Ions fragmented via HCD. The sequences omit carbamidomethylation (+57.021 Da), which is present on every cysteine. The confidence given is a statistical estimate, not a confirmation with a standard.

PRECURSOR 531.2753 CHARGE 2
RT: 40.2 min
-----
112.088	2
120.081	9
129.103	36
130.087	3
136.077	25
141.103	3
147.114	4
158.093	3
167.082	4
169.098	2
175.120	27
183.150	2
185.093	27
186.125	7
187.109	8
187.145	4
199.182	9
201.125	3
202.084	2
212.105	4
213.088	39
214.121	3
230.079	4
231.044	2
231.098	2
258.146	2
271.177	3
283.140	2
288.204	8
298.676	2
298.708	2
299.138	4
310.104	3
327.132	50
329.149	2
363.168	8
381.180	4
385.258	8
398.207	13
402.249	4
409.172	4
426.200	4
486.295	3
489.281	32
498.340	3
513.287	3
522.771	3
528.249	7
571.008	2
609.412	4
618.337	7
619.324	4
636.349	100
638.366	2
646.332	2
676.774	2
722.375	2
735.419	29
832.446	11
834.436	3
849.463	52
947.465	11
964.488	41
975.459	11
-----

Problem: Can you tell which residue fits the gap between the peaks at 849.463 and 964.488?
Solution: The residue mass of aspartate (D) is 115.027, which matches the gap of 115.025.

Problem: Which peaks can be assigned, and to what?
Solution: y1 = 175.12, y2 = 288.20, y3 = 402.25, y4 = 489.28, y5 = 636.35, y6 = 735.42, y7 = 849.46, y8 = 964.49, b2 = 213.09, b3 = 327.13, b4 = 426.20, y1-NH3 = 158.09, y2-NH3 = 271.18, y5-H2O = 618.34, y5-NH3 = 619.32, y8-NH3 = 947.47, b3-NH3 = 310.10, b4-NH3 = 409.17, a2 = 185.09, a3 = 299.14, a4 = 398.21, internal NV-CO = 186.13, internal SN = 202.08, internal NV = 214.12, internal DN = 230.08, internal DNV = 329.15, Imm-R-NH3 = 112.09, Imm-F = 120.08

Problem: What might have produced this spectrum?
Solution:
* PDNVFSNLR | almost certain